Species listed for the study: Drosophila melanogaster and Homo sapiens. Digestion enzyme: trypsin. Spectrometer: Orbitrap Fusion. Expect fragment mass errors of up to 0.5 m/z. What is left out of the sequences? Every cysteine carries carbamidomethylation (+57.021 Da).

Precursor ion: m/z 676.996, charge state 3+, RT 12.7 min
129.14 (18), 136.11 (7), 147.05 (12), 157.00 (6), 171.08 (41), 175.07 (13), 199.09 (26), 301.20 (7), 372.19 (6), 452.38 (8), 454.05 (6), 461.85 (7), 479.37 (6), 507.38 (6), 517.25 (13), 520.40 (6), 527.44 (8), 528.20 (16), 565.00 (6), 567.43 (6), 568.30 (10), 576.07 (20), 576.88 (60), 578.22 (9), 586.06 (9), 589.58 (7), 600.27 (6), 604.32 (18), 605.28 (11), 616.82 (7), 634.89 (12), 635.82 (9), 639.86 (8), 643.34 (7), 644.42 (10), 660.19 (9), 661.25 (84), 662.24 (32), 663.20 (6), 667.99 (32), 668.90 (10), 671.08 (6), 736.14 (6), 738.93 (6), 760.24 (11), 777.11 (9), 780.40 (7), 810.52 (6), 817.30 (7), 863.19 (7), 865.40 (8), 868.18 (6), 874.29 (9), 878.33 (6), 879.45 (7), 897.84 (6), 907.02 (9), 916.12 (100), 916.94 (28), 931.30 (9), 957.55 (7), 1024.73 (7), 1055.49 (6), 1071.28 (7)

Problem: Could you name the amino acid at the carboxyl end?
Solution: R (arginine).

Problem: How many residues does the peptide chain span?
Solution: The peptide has 22 residues.

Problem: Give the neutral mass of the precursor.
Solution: Multiplying (m/z − 1.00728) by 3 gives a neutral mass of 2027.966 Da.

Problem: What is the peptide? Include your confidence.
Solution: TPPPSHYSSSGGGGVGSGSVVR (confidence 99%)

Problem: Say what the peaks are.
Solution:
  175.07 y1
  517.25 y5
  604.32 y6
  661.25 y7
  760.24 y8
  817.30 y9
  874.29 y10
  931.30 y11
  916.12 y20 2+
  199.09 b2
  780.40 b7
  578.22 b12 2+
  878.33 b20 2+
  157.00 y1-H2O
  907.02 y20-H2O 2+
  171.08 a2
  136.11 imm(Y)
  662.24 y7 isotope